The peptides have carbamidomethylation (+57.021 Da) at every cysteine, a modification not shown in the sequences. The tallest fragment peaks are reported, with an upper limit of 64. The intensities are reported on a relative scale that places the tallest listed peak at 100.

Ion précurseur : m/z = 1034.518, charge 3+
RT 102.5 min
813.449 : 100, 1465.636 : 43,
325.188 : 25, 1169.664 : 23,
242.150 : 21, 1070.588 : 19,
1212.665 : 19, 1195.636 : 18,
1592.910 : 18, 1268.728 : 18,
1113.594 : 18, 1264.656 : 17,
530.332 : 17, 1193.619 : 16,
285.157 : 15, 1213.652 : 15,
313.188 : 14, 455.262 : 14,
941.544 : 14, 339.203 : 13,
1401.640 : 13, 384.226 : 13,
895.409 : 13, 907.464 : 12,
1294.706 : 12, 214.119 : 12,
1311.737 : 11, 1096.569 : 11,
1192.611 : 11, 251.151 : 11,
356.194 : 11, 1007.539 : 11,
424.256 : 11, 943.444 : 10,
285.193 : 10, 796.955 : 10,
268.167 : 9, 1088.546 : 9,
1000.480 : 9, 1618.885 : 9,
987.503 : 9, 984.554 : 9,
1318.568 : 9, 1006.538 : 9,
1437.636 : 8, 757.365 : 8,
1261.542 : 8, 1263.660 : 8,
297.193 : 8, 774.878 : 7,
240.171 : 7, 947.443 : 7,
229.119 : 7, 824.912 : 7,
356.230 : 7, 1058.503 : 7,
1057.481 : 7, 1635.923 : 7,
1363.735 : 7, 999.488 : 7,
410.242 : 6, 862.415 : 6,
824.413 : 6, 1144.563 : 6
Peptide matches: unassigned

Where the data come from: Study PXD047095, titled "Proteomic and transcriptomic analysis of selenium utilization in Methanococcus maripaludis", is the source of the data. Source species: Methanococcus maripaludis. Experimental condition: strain: JJ (DSM 2067); genome: CP026606; material: cells; medium: McSe medium. Peptides were produced with trypsin as the protease. Spectra were acquired by HCD fragmentation; the instrument was Q Exactive.